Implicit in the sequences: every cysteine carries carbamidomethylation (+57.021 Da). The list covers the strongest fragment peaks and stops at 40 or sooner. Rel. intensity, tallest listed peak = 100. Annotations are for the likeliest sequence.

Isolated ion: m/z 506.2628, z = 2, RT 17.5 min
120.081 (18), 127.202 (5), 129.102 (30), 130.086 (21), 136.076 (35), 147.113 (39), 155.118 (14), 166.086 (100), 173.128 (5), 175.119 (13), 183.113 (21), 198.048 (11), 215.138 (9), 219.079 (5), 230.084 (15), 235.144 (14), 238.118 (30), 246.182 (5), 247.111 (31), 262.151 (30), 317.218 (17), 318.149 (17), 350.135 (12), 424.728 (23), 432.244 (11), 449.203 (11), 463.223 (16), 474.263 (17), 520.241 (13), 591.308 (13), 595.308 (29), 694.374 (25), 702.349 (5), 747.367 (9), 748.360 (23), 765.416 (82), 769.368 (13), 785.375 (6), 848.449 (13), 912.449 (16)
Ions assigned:
147.11	y1 +K
246.18	y2 +V
317.22	y3 +A
432.24	y4 +D
595.31	y5 +Y
694.37	y6 +V
765.42	y7 +A
912.45	y8 +M(ox)
247.11	b2 +VM(ox)
318.15	b3 +A
129.10	y1-18
130.09	y1-17
848.45	y8-64
183.11	b2-64
702.35	b7-64
474.26	precursor-64^2
350.14	int(YDA)
449.20	int(AVYD)
136.08	imm(Y)
Match: VM(ox)AVYDAVK
Conf.: 0.99
Competing matches: nothing close
Precursor mass error: +0.4 ppm | Matched intensity: 53% | Bond coverage: 8 of 8 | Neutral mass: 1010.511 Da | Order not shown by the fragments: none

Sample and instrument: Protein digestion was performed with trypsin. Fragmentation was done with HCD.